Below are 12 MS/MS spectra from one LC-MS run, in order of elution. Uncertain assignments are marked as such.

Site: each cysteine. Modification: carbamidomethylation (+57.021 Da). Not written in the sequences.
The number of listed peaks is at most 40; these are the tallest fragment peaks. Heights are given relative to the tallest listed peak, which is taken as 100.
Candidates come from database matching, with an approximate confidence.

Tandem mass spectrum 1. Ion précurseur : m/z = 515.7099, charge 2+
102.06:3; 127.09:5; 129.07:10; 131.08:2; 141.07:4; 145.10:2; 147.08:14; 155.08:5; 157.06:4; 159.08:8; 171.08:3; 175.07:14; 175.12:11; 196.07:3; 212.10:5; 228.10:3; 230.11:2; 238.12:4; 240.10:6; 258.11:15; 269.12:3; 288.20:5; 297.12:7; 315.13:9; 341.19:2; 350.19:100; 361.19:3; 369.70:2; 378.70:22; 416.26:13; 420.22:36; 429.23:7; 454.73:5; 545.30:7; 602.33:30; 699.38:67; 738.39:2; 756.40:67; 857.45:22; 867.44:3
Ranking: none found

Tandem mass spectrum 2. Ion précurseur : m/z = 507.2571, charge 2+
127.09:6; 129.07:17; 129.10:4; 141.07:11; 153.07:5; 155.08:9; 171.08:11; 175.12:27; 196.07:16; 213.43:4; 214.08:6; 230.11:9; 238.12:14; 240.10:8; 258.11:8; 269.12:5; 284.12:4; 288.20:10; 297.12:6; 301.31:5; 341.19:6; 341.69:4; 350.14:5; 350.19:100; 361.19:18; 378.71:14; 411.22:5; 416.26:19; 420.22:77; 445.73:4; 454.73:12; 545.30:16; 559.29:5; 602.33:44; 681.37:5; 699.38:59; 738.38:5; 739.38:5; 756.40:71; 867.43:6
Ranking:
* SST[Dehydrated]GPGEQLR (confidence 0.70)
* S[Dehydrated]STGPGEQLR (confidence 0.10)
* SS[Dehydrated]TGPGEQLR (confidence 0.10)
Source protein: Cartilage oligomeric matrix protein (COMP, P49747)
Fragment annotation for the leading candidate:
350.19 → y_6^2
420.22 → y_8^2
756.40 → y_7
699.38 → y_6
602.33 → y_5
175.12 → y_1
416.26 → y_3
545.30 → y_4
238.12 → internal T[Dehydrated]GP
378.71 → y_7^2
454.73 → y_9-H2O^2
141.07 → internal T[Dehydrated]G
171.08 → internal ST[Dehydrated]
288.20 → y_2
230.11 → a_3
155.08 → internal GP
240.10 → b_3-H2O
258.11 → b_3
127.09 → internal GP-CO
341.19 → y_6-H2O^2
297.12 → b_4-H2O
681.37 → y_6-H2O
411.22 → y_8-H2O^2
153.07 → internal ST[Dehydrated]-H2O
738.38 → y_7-H2O
739.38 → y_7-NH3
284.12 → internal PGE

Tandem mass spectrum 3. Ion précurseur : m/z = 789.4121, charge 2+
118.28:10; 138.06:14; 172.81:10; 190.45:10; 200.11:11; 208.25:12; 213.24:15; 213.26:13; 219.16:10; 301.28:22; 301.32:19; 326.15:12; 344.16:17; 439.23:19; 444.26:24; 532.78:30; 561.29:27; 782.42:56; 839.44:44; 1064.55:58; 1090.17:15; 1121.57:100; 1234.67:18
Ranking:
* GSAGALGPQGPP[Oxidation]GAP[Oxidation]GVR (confidence 0.35)
Fragment annotation:
1121.57 → y_12
1064.55 → y_11
782.42 → y_8
839.44 → y_9
532.78 → y_11^2
561.29 → y_12^2
444.26 → y_4
439.23 → b_6-H2O
1234.67 → y_13
344.16 → b_5
326.15 → b_5-H2O

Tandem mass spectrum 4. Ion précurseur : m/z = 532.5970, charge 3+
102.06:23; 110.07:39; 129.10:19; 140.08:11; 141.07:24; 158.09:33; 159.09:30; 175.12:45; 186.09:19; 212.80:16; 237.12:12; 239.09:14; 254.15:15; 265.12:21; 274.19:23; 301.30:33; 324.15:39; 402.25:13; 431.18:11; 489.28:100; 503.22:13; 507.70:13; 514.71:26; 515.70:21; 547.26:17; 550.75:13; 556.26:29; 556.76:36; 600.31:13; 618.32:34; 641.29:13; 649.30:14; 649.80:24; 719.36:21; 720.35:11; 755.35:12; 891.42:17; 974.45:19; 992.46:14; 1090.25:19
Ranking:
* NALWHT[Dehydrated]GDTESQVR (confidence 0.85)
Modifications: dehydration on T6
Error: +12.7 ppm
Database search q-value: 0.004
Source protein: Cartilage oligomeric matrix protein (COMP, P49747)
Stretches of unproven order: N1-A2, G7-D8
Fragment annotation:
489.28 → y_4
175.12 → y_1
110.07 → Imm-H
324.15 → internal WH
556.76 → y_10^2 M+1
618.32 → y_5
158.09 → a_2
159.09 → Imm-W
556.26 → y_10^2
141.07 → internal T[Dehydrated]G
274.19 → y_2
102.06 → Imm-E
719.36 → y_6
974.45 → y_9
186.09 → b_2
547.26 → y_10-H2O^2
891.42 → y_8
649.30 → y_11^2
402.25 → y_3
600.31 → y_5-H2O

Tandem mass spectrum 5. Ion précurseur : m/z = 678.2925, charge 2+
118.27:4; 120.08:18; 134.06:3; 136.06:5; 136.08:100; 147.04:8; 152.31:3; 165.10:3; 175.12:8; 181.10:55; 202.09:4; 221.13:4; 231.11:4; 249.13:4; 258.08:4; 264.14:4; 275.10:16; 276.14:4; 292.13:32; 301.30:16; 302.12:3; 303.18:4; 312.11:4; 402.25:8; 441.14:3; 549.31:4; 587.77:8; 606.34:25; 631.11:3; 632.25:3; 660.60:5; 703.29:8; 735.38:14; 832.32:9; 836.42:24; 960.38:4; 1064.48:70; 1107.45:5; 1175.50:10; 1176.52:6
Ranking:
* FTFQEAAN[Ammonia-loss]ECR (confidence 0.40)
Fragment annotation:
120.08 → Imm-F
832.32 → y_7
703.29 → y_6
175.12 → y_1
1107.45 → y_9
960.38 → y_8
249.13 → b_2
221.13 → a_2
231.11 → b_2-H2O
632.25 → y_5

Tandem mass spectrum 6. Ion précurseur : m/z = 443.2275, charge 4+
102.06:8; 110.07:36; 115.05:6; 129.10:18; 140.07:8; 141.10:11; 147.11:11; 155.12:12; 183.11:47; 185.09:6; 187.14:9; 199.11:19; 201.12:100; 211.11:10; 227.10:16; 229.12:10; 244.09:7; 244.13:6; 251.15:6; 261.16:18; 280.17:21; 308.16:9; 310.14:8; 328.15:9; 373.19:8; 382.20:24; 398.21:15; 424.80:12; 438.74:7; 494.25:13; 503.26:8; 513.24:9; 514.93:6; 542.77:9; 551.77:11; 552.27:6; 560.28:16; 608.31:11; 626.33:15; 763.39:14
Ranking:
* DLPET[Dehydrated]LNELHLDHNK (confidence 0.40)
* D[Dehydrated]LPETLNELHLDHNK (confidence 0.25)
* DLPE[Dehydrated]TLNELHLDHNK (confidence 0.20)
Source protein: Biglycan (BGN, P21810)
Fragment annotation for the leading candidate:
201.12 → a_2
110.07 → Imm-H
382.20 → y_6^2
199.11 → internal PE-CO
261.16 → y_2
129.10 → y_1-H2O
227.10 → internal PE
560.28 → y_9^2
626.33 → y_5
398.21 → y_3
763.39 → y_6
494.25 → y_8-H2O^2
551.77 → y_9-NH3^2
608.31 → y_5-H2O
147.11 → y_1
211.11 → b_2-H2O
229.12 → b_2
513.24 → y_4
308.16 → b_3-H2O
503.26 → y_8^2
310.14 → internal PET[Dehydrated]
102.06 → Imm-E
373.19 → y_6-H2O^2
244.09 → internal NE
438.74 → y_7^2
244.13 → y_2-NH3
251.15 → internal LH

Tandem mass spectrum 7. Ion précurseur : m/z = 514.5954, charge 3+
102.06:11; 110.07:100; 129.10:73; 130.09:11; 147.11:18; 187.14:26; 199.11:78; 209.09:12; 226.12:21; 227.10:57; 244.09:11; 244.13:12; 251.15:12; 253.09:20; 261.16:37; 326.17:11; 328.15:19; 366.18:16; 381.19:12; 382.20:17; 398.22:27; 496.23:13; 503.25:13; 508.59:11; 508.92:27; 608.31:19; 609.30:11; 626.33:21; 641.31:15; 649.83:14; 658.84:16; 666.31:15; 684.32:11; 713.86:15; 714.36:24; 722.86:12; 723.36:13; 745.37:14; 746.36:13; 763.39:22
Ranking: unidentified

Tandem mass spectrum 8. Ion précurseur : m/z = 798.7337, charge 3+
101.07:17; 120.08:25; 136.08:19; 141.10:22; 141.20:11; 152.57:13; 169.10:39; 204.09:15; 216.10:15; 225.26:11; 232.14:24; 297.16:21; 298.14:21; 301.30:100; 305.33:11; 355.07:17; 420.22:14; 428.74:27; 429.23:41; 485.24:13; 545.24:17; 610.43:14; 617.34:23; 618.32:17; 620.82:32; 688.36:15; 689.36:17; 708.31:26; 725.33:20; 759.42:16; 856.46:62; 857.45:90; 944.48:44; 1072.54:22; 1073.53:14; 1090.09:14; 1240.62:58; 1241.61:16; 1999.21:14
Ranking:
* QSAFQYLQSTPAQSPAAGTVQ[Deamidated]GR (confidence 0.70)
* QSAFQYLQSTPAQ[Deamidated]SPAAGTVQGR (confidence 0.05)
Fragment annotation for the leading candidate:
857.45 → y_9
1240.62 → y_13
944.48 → y_10
429.23 → y_9^2
169.10 → internal PA
620.82 → y_13^2
708.31 → b_6-NH3
120.08 → Imm-F
232.14 → y_2
1072.54 → y_11
141.10 → internal PA-CO
297.16 → internal PAQ
725.33 → b_6
136.08 → Imm-Y
101.07 → a_1
618.32 → y_6
689.36 → y_7
545.24 → b_5-NH3
216.10 → b_2
420.22 → y_9-H2O^2

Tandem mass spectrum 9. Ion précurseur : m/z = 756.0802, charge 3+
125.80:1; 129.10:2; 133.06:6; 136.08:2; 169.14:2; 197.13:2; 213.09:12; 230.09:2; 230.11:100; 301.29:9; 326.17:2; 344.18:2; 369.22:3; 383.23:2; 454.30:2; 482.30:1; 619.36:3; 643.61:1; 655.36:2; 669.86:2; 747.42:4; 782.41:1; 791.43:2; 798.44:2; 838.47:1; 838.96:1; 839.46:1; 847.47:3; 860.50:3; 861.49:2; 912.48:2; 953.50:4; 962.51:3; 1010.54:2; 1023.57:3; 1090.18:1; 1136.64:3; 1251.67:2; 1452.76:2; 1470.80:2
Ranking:
* VPTAIHQLYLDSNKIETIPN (confidence 0.99)
Modifications: none
Error: +8.1 ppm
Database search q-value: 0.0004
Source protein: Prolargin (PRELP, P51888)
Peptide ends: one end was not made by the enzyme
Stretches of unproven order: V1-P2, T3-A4, K14-I15, E16-T17
Fragment annotation:
230.11 → y_2
213.09 → y_2-NH3
133.06 → y_1
953.50 → b_17-H2O^2
747.42 → b_7
860.50 → b_8
1023.57 → b_9
847.47 → b_15^2
369.22 → b_4
619.36 → b_6
962.51 → b_17^2
1136.64 → b_10
1010.54 → b_18-NH3^2
169.14 → a_2
197.13 → b_2
326.17 → y_3-NH3
1251.67 → b_11
136.08 → Imm-Y
383.23 → internal PTAI
669.86 → b_12^2
344.18 → internal IET
1452.76 → b_13
454.30 → a_5
839.46 → b_15-NH3^2 M+1
782.41 → b_14-NH3^2
482.30 → b_5
838.47 → b_15-H2O^2
838.96 → b_15-NH3^2

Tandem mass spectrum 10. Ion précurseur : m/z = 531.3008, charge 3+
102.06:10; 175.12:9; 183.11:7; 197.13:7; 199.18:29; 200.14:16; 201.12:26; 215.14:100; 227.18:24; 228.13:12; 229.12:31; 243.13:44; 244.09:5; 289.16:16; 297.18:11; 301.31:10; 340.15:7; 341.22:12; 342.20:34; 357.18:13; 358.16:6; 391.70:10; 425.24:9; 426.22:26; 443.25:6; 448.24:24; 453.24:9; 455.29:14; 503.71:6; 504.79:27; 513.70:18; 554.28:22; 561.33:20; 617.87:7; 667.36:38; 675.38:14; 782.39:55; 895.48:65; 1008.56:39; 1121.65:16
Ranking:
* LEN[Deamidated]LLLLDLQHNR (confidence 0.98)
Modifications: deamidation on N3
Error: +4.8 ppm
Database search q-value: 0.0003
Source protein: Prolargin (PRELP, P51888)
Stretches of unproven order: L1-E2
Fragment annotation:
215.14 → a_2
895.48 → y_7
782.39 → y_6
243.13 → b_2
1008.56 → y_8
667.36 → y_5
342.20 → internal N[Deamidated]LL
229.12 → internal N[Deamidated]L
199.18 → internal LL-CO
504.79 → y_8^2
426.22 → y_3
201.12 → internal N[Deamidated]L-CO
227.18 → internal LL
448.24 → y_7^2
554.28 → y_4
561.33 → y_9^2
289.16 → y_2
1121.65 → y_9
675.38 → y_11^2
455.29 → internal N[Deamidated]LLL
357.18 → internal DLQ
391.70 → y_6^2
102.06 → Imm-E
453.24 → b_4-H2O
175.12 → y_1
340.15 → b_3-H2O
617.87 → y_10^2
358.16 → b_3

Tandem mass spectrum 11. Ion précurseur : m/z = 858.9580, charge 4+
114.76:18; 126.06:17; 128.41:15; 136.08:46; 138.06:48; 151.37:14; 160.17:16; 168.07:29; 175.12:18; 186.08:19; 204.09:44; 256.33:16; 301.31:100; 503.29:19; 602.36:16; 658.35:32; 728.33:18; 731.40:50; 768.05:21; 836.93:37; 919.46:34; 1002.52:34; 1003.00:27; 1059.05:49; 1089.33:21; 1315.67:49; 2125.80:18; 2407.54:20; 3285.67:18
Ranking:
* VRVN[Deamidated]SAYQDKVSLPNYPAIPSDATLEVQSLR at M+1 (confidence 0.75)
* VRVNSAYQDKVSLPN[Deamidated]YPAIPSDATLEVQSLR at M+1 (confidence 0.10)
Source protein: Aggrecan core protein (ACAN, P16112)
Fragment annotation for the leading candidate:
731.40 → y_6
1059.05 → b_19^2
1315.67 → y_12
136.08 → Imm-Y
836.93 → b_15^2
1002.52 → b_18^2
919.46 → b_8
658.35 → y_12^2
503.29 → y_4
175.12 → y_1
602.36 → y_5

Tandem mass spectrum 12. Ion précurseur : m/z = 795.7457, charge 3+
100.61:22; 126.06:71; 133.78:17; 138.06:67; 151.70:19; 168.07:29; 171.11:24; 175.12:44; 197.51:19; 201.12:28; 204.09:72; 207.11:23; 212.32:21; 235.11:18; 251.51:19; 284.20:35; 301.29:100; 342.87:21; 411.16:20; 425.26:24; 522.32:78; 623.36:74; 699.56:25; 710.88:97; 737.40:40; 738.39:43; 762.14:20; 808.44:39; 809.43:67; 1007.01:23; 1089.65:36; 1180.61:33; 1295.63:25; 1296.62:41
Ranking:
* LGLSFN[Deamidated]SISAVDN[Deamidated]GSLANTPHLR (confidence 0.50)
* LGLSFN[Deamidated]SISAVDNGSLAN[Deamidated]TPHLR (confidence 0.20)
* LGLSFNSISAVDN[Deamidated]GSLAN[Deamidated]TPHLR (confidence 0.10)
* LGLSFNSISAVDNGSLAN[Deamidated]TPHLR at M+1 (confidence 0.05)
Source protein: Decorin (DCN, P07585)
Fragment annotation for the leading candidate:
522.32 → y_4
623.36 → y_5
175.12 → y_1
737.40 → y_6
808.44 → y_7
284.20 → b_3
1180.61 → y_11
1295.63 → y_12
425.26 → y_3
171.11 → b_2

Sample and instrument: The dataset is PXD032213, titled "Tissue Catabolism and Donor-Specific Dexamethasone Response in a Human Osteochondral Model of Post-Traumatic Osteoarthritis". The sample originates from Homo sapiens. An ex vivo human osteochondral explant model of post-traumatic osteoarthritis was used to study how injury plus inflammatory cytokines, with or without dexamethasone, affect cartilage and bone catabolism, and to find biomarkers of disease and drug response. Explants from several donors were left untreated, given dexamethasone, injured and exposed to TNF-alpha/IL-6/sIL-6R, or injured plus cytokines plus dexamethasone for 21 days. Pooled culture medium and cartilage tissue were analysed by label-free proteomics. Sample details: material: articular cartilage; clinical group: normal (Collins grade 0-1); treatment: no treatment; time: 21 days culture; medium: low-glucose phenol red-free DMEM. The protease here was trypsin. Fragment spectra were generated by HCD and measured on Q Exactive HF-X.